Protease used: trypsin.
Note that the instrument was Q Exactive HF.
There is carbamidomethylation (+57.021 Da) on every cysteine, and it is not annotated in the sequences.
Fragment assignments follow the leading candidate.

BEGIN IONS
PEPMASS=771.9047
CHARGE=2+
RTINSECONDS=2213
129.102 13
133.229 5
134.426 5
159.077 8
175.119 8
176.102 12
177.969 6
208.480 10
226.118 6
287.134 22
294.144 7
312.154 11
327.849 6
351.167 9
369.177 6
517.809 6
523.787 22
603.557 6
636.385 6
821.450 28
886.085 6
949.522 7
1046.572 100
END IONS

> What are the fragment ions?
y1 +R 175.119, y5 636.385, y7 +NA 821.450, y8 +Q 949.522, y9 +P 1046.572, y9(2+) 523.787, b3 +[-17.0265]-QVT 312.154, b4 +G 369.177, b3-H2O 294.144, b4-H2O 351.167, int(TG) 159.077, int(QP) 226.118, int(TGQ) 287.134

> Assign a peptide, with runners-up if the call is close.
[-17.0265]-QVTGQPQNASFVKR [0.99]

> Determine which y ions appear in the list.
y1, y5, y7, y8 and y9.